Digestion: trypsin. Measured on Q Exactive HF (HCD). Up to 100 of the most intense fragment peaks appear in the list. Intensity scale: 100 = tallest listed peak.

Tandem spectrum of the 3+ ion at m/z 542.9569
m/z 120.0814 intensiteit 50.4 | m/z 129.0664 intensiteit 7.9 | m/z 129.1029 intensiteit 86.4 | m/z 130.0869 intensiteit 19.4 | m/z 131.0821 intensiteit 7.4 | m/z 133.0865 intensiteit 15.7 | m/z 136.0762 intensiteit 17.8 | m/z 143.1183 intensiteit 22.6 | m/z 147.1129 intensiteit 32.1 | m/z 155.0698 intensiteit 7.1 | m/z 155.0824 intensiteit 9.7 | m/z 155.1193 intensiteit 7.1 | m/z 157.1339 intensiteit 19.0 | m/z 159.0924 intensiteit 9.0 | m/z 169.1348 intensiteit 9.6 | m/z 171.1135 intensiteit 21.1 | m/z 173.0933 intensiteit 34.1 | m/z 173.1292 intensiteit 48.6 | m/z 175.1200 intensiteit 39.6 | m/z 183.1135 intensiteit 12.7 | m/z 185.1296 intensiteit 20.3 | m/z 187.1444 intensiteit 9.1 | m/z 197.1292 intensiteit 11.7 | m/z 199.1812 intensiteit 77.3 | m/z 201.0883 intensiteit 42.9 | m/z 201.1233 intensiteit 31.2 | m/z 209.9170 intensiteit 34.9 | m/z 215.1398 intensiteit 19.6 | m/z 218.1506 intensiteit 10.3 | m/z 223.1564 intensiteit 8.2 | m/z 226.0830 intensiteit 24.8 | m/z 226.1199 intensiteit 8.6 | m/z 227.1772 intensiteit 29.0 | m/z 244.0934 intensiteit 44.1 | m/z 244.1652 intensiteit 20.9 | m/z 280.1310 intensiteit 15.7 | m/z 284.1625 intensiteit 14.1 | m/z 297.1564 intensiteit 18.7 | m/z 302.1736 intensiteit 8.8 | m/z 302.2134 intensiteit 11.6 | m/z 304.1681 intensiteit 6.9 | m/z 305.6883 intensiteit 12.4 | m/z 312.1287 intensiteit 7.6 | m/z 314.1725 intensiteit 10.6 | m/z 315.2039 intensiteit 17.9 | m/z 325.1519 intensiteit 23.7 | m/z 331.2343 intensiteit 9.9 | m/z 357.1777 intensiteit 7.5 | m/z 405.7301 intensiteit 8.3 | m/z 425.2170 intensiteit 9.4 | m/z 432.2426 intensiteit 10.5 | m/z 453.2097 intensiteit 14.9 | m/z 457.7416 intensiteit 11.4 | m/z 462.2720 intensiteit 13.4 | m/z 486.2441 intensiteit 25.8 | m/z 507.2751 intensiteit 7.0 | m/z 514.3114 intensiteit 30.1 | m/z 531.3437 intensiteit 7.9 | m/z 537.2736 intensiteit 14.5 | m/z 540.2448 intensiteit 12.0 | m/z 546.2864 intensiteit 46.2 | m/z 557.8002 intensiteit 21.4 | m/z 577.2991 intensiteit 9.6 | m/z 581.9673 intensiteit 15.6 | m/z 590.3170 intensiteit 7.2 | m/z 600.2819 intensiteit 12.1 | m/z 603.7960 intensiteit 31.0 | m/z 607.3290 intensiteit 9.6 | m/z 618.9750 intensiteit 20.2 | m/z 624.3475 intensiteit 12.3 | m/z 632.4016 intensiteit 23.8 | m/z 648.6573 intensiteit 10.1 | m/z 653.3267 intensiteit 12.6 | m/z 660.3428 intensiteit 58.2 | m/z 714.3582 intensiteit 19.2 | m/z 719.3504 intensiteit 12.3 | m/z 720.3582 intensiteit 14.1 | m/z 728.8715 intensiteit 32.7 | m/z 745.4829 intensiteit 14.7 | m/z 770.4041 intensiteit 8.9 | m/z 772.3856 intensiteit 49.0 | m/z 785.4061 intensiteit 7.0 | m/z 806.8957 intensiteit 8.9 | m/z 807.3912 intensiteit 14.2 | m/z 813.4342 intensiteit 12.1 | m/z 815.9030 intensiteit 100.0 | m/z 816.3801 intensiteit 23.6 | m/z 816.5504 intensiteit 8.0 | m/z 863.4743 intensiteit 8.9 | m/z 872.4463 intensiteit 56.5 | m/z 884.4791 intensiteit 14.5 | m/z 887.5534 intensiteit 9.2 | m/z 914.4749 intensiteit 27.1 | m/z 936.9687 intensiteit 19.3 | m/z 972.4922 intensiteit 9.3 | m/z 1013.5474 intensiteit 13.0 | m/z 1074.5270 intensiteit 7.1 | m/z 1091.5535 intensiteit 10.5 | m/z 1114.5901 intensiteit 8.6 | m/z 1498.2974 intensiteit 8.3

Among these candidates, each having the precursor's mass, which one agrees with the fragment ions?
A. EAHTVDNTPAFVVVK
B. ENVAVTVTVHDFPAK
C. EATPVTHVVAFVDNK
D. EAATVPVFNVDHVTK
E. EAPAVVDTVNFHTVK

ENVAVTVTVHDFPAK, choice B.

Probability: 99%
Peaks accounted for:
120.0814 Imm-F
129.1029 y1-H2O
130.0869 y1-NH3
147.1129 y1
201.1233 y2-NH3
218.1506 y2
226.0830 b2-H2O
244.0934 b2
284.1625 int(TVT-H2O)
302.1736 int(TVT)
315.2039 y3
325.1519 b3-H2O
453.2097 int(TVHD)
457.7416 y8++
462.2720 y4
507.2751 y9++
557.8002 y10++
577.2991 y5
607.3290 y11++
714.3582 y6
813.4342 y7
914.4749 y8
1013.5474 y9
1114.5901 y10